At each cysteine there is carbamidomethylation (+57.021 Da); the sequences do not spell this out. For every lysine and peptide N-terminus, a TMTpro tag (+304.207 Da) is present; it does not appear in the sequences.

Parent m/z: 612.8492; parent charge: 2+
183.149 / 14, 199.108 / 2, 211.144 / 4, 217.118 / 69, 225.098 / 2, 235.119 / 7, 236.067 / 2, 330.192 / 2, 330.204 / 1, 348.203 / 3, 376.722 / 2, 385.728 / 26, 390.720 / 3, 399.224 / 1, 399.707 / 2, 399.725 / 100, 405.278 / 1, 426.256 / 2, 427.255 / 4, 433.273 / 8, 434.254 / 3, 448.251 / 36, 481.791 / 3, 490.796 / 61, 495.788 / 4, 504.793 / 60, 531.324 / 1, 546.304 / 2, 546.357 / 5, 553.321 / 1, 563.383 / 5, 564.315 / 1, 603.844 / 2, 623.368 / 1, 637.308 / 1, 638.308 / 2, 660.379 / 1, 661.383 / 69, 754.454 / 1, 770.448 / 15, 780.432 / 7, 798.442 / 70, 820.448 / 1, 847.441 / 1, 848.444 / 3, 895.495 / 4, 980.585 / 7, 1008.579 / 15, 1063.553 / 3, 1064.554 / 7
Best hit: QLDHPLPT (almost certain)
Mods: only the fixed ones
Formula: C49[13C]7H90N12[15N]2O16
Explained intensity: 79%
Bonds covered: 7 of 7
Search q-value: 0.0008
Protein: Serine/threonine-protein kinase mTOR (Mtor, Q9JLN9)
Position in protein: 1684-1691
Precursor neutral mass: 1223.684 Da
Specificity: one end was not made by the enzyme
Residues whose order the peaks leave open: none
Ions assigned:
183.149	internal PL-CO
199.108	y_2-H2O
211.144	internal PL
217.118	y_2
235.119	internal HP
330.204	y_3
348.203	internal HPL
390.720	b_4-H2O²⁺
399.725	b_4²⁺
405.278	a_1
427.255	y_4
433.273	b_1
448.251	b_5²⁺
495.788	b_6-H2O²⁺
504.793	b_6²⁺
546.304	y_5-H2O
546.357	b_2
553.321	b_7²⁺
564.315	y_5
603.844	precursor-H2O²⁺
661.383	b_3
770.448	a_4
780.432	b_4-H2O
798.442	b_4
895.495	b_5
980.585	a_6
1008.579	b_6

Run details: Biological source: Mus musculus. Sample details: extract: streptavidin-enriched biotinylated proteins; fraction: fraction 3. The protease here was trypsin. The peptide ions were fragmented by HCD.